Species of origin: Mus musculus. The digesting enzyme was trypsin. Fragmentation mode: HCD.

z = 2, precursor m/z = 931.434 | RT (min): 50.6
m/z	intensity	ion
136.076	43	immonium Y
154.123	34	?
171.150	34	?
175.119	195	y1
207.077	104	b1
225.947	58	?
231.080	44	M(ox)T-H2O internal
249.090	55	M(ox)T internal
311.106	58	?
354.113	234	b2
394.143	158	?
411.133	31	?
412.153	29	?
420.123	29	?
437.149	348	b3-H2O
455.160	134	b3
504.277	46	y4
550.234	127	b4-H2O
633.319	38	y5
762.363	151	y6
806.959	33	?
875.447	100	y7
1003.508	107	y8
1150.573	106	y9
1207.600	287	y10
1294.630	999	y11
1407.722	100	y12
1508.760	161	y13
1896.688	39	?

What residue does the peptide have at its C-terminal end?
R (arginine).

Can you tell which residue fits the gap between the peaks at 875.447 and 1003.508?
The peaks are 128.061 apart, matching glutamine (Q) with residue mass 128.059.

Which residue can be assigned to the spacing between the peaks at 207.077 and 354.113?
The separation is 147.036, consistent with methionine (M) with oxidation at residue mass 147.035.

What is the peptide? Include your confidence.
{"(carb)-YM(ox)TISGFQIEETIDR": "probable, 85%", "other": "outside chance, 15%"}